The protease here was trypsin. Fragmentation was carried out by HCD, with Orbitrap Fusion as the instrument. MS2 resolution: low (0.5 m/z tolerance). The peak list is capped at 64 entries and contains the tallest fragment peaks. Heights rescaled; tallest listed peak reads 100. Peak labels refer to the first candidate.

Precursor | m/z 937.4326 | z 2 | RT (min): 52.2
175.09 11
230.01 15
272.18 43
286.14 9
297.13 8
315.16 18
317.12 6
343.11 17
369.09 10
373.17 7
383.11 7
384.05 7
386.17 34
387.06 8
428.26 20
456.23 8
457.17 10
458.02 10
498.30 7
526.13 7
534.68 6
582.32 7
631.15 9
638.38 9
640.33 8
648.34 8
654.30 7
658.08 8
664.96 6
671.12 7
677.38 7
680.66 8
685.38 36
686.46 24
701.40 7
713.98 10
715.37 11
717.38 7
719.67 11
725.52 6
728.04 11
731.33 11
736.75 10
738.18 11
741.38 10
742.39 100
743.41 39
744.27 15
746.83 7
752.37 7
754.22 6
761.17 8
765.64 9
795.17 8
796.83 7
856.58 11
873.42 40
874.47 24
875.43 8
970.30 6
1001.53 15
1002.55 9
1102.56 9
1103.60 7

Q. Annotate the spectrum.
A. 175.09 = y1, 272.18 = y2, 386.17 = y3, 457.17 = y4, 685.38 = y6, 742.39 = y7, 1001.53 = y9, 1102.56 = y10, 286.14 = b3, 343.11 = b4, 456.23 = b5, 640.33 = b7-17, 754.22 = b8-18, 315.16 = a4, 428.26 = a5, 873.42 = y8 or b9, 387.06 = y3 13C, 743.41 = y7 13C, 1002.55 = y9 13C, 1103.60 = y10 13C

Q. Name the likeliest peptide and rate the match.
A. IGDGLSNDTQMGPMANPR [almost certain, 99%]